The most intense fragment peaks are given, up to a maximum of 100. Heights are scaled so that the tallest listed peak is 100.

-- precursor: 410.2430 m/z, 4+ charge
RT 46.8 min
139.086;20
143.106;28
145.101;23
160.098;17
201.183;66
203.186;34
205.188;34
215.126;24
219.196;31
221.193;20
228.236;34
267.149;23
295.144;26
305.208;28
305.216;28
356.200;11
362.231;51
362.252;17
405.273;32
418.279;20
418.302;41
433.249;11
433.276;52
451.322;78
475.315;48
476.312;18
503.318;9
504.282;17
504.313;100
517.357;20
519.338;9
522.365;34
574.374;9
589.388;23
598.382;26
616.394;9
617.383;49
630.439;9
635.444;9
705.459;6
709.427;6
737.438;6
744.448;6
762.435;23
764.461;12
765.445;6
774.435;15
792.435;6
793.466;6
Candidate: [iTRAQ8plex]-GAAIFFEFK[iTRAQ8plex] - 0.99
Mods: an iTRAQ 8-plex tag on the N-terminus and an iTRAQ 8-plex tag on K9
Elemental formula: C66[13C]14H120N16[15N]2O18
Calculated mass: 1636.9438 Da
Explained intensity: 35%
Bonds covered: 7 of 8
Marked peaks:
451.32,y1
598.38,y2
362.23,b1
433.28,b2
504.31,b3
617.38,b4
764.46,b5
709.43,y3-H2O
405.27,a2
476.31,a3

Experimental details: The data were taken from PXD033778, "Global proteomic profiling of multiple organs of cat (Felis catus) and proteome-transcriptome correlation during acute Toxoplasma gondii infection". The sample comes from Felis catus. Experimental condition: time: 7 days post-infection. The enzyme used for digestion was trypsin. The peptides were measured on TripleTOF 5600.